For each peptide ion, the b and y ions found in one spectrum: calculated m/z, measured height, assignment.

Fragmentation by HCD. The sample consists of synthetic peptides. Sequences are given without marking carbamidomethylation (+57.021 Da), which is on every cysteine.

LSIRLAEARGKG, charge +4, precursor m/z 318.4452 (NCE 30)
201.123[110] = b2,
204.134[40] = y2,
235.658[20] = b4++,
244.651[829] = y5++,
261.156[80] = y3,
309.172[50] = y6++,
319.858[50] = y9+++,
344.690[40] = y7++,
357.552[150] = y10+++,
386.563[999] = y11+++,
401.233[60] = y8++,
417.257[60] = y4,
479.283[509] = y9++,
488.294[430] = y5,
535.825[300] = y10++,
617.337[320] = y6,
688.374[150] = y7,
801.458[50] = y8

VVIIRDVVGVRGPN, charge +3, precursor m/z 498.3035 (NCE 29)
199.144[120] = b2,
443.236[10] = y4,
534.799[30] = y10++,
542.305[10] = y5,
591.341[140] = y11++,
599.326[120] = y6,
647.883[999] = y12++,
696.440[50] = b6,
697.417[250] = y13++,
795.509[40] = b7

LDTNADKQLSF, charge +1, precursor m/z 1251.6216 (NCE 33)
229.118[220] = b2,
330.166[180] = b3,
444.209[120] = b4,
515.246[529] = b5,
622.356[250] = y5,
630.273[440] = b6,
737.383[80] = y6,
758.368[140] = b7,
886.427[999] = b8,
999.511[350] = b9

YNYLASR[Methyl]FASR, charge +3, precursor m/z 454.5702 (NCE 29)
175.119[50] = y1,
278.114[190] = b2,
369.206[70] = y6++,
404.725[529] = y7++,
441.177[20] = b3,
461.267[420] = y8++,
480.257[30] = y4,
542.799[999] = y9++,
599.820[689] = y10++

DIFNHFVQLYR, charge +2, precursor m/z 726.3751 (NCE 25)
175.119[210] = y1,
229.118[270] = b2,
338.182[150] = y2,
376.187[130] = b3,
451.266[130] = y3,
481.764[330] = y7++,
490.230[70] = b4,
538.785[400] = y8++,
557.788[20] = b9++,
579.325[280] = y4,
612.320[999] = y9++,
627.289[300] = b5,
668.862[450] = y10++,
678.393[430] = y5,
774.357[210] = b6,
825.462[619] = y6,
873.425[140] = b7,
962.521[340] = y7,
1001.484[70] = b8,
1076.564[190] = y8,
1114.568[70] = b9,
1223.632[100] = y9,
1277.631[70] = b10

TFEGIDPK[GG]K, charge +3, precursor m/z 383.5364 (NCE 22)
147.113[40] = y1,
243.655[999] = y3++,
249.123[639] = b2,
301.169[20] = y4++,
357.711[70] = y5++,
378.166[140] = b3,
386.222[60] = y6++,
389.251[60] = y2,
435.187[100] = b4,
450.743[90] = y7++,
486.303[719] = y3,
501.748[10] = b8++,
524.277[70] = y8++,
548.271[50] = b5,
601.330[310] = y4,
663.298[180] = b6,
714.414[110] = y5,
771.436[160] = y6,
900.479[20] = y7

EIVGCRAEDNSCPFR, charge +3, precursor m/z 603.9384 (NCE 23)
175.119[39] = y1,
210.124[26] = y3++,
243.134[182] = b2,
290.139[13] = y4++,
333.655[39] = y5++,
342.202[13] = b3,
390.677[13] = y6++,
419.240[234] = y3,
579.271[143] = y4,
616.272[13] = b11++,
626.280[117] = y10++,
666.303[104] = y5,
706.296[104] = y11++,
715.356[130] = b6,
734.806[960] = y12++,
780.346[52] = y6,
784.341[999] = y13++,
840.883[39] = y14++,
895.373[52] = y7

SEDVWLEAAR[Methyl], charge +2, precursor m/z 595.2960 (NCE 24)
189.135[20] = y1,
217.082[210] = b2,
260.172[40] = y2,
331.209[110] = y3,
332.109[549] = b3,
380.211[40] = y6++,
429.745[20] = y7++,
431.177[300] = b4,
460.251[300] = y4,
573.336[509] = y5,
617.257[140] = b5,
730.341[60] = b6,
759.415[999] = y6,
858.483[120] = y7,
973.510[300] = y8

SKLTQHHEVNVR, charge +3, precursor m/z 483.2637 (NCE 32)
175.119[70] = y1,
216.134[190] = b2,
274.187[20] = y2,
329.218[70] = b3,
377.204[270] = y6++,
388.230[50] = y3,
416.725[20] = b7++,
445.733[330] = y7++,
481.246[30] = b8++,
487.299[160] = y4,
509.762[50] = y8++,
560.286[490] = y9++,
587.802[10] = b10++,
616.341[330] = y5,
616.828[999] = y10++,
680.876[30] = y11++,
695.383[50] = b6,
753.400[340] = y6,
890.459[130] = y7,
1018.518[20] = y8

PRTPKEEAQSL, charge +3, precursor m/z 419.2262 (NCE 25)
132.102[629] = y1,
219.134[779] = y2,
254.161[100] = b2,
290.682[30] = b5++,
355.209[150] = b3,
419.725[170] = b7++,
455.243[500] = b8++,
501.759[170] = y9++,
519.272[999] = b9++,
562.788[989] = b10++,
580.357[30] = b5,
709.399[30] = b6,
838.442[30] = b7,
909.479[40] = b8